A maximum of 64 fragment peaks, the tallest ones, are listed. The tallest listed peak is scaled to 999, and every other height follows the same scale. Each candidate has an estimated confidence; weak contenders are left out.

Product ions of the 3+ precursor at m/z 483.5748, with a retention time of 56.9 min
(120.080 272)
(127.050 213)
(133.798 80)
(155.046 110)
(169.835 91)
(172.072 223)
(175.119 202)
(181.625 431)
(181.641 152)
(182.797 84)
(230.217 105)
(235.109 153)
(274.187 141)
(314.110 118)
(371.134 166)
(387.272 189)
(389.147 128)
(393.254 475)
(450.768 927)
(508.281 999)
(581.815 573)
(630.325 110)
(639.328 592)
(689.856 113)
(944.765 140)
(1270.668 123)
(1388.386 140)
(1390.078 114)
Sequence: GNDFDDRELIVR
Conf.: 99%
Modified residues: none | Molecular formula: C61H97N19O22 | Calculated monoisotopic mass: 1447.7056 Da | Precursor mass error: -2.1 ppm | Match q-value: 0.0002 | Cleavage: one end was not made by the enzyme
Fragment assignments: Imm-F (120.080) | b2-NH3 (155.046) | b2 (172.072) | y1 (175.119) | y2 (274.187) | y3 (387.272) | y6++ (393.254) | y7++ (450.768) | y8++ (508.281) | y9++ (581.815) | y10-H2O++ (630.325) | y10++ (639.328)

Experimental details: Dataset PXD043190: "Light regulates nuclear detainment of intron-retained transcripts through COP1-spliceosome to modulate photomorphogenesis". Biological source: Arabidopsis thaliana. Conditions of this sample: genotype: DCS2 overexpression (YFP tag); treatment: immunoprecipitation bait DCS2 (YFP tag). Protease for the digest: trypsin. The instrument was Orbitrap Fusion, and the fragmentation method was HCD.